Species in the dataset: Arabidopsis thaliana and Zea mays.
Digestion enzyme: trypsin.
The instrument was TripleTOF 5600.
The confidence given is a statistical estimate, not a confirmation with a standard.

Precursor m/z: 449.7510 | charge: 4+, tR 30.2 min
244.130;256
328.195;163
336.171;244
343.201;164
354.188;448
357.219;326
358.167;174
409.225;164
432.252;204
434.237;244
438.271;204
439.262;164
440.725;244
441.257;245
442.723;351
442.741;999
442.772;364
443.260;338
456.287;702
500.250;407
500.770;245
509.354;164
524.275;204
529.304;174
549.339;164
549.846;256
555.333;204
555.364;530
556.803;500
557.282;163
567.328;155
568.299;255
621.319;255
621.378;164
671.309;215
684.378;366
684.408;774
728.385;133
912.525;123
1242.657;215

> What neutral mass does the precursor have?
1794.975 Da, obtained as 4 × (m/z − 1.00728).

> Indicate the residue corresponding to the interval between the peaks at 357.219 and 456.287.
Between the peaks lies a gap of 99.068, matching valine (V), for which the residue mass is 99.068.

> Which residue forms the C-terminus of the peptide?
Arginine, written R.

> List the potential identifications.
KDLVVEIDPVNNERR (confident, 99%)

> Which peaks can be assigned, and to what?
- y7++, 442.74
- y8++, 500.25
- y9++, 556.80
- y10++, 621.32
- b2, 244.13
- b3, 357.22
- b4, 456.29
- b5, 555.36
- b6, 684.38
- b8, 912.53
- y4-NH3, 557.28
- y5-NH3, 671.31
- y5-NH3++, 336.17
- y7-NH3++, 434.24
- b4-H2O, 438.27
- b4-NH3, 439.26
- internal DLV, 328.20
- internal EID, 358.17

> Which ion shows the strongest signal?
m/z 442.741 represents y7++, namely the last 7 residues (PVNNERR), charge 2+.

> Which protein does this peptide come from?
alpha-1,2-Mannosidase (ZEAMMB73_Zm00001d002388, C0PHV7, Zea mays), residues 90 to 104.

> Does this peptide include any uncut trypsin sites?
Yes, 2; the enzyme did not cut after K1 and R14.